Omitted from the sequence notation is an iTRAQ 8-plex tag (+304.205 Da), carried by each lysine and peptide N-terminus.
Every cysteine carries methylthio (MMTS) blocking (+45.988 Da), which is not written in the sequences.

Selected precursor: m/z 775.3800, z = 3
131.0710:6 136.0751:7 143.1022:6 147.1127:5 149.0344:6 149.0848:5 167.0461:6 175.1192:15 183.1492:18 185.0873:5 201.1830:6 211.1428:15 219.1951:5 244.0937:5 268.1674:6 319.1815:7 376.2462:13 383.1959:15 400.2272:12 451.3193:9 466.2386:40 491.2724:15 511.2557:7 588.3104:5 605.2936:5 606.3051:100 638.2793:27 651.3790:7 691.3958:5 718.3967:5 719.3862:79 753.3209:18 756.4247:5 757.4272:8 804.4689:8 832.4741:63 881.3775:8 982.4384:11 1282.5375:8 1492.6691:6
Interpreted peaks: y1 175.1192, y4 466.2386, y6 638.2793, y7 753.3209, y8 881.3775, y9 982.4384, y12 1282.5375, y14 1492.6691, b1 376.2462, b2 491.2724, b3 606.3051, b4 719.3862, b5 832.4741, a4 691.3958, internal-LP-CO 183.1492, internal-LP 211.1428, internal-DQ 244.0937, internal-PLG 268.1674, internal-PLGD 383.1959, internal-PLGDQ 511.2557
Peptide: ADDLLPLGDQTQDGDFGSR
Match probability: 99%
PTMs: only the fixed ones | Elemental formula: C91[13C]7H154N27[15N]O37 | Theoretical neutral mass: 2323.1235 Da | Explained intensity: 79% | Bond coverage: 12 of 18 | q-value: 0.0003 | Protein: U4/U6.U5 tri-snRNP-associated protein 1 (SART1, O43290) | Residues: 420-438 | Taxon: Homo sapiens

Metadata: The sample was obtained from Homo sapiens. Experimental condition: strain: Calu-3; material: cells. Peptides were produced with trypsin as the protease. These spectra were measured on TripleTOF 5600.